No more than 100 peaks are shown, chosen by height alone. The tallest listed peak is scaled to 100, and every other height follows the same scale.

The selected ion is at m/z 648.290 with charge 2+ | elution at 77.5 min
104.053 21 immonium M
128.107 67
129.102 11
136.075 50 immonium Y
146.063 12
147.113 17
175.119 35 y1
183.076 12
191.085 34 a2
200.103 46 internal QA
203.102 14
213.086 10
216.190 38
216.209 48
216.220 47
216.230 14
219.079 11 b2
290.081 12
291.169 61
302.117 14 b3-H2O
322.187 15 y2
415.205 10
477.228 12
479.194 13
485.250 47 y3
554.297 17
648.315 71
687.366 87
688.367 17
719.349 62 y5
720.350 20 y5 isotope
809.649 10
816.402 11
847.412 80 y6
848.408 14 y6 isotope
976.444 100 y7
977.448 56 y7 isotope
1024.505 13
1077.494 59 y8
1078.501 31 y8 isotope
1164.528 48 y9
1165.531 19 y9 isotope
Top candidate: MSTEQAYYFR
Match probability: 99%
Alternatives: nothing close
Explained intensity: 55%; Cleavages seen: 8 of 9; Protein: Formate dehydrogenase (NAMH_1306, B9L5R1); Protein positions: 157-166; Order taken from the database: A6-Y7

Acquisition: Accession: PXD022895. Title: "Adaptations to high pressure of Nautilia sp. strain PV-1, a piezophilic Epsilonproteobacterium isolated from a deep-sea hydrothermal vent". The specimen is from Nautilia sp. PV-1. The study examines how hydrostatic pressure affects protein expression in a piezophilic, thermophilic, chemolithoautotrophic deep-sea vent bacterium. Cells were grown in a high-pressure continuous culture at high pressure (20 MPa) and low pressure, and in low-pressure batch culture, and compared by label-free spectral-counting proteomics with two biological and two technical replicates. Recorded for this sample: strain: PV-1; material: cells; genome: NZ_CP026530. Enzyme used for proteolysis: trypsin. Which instrument? Q Exactive HF.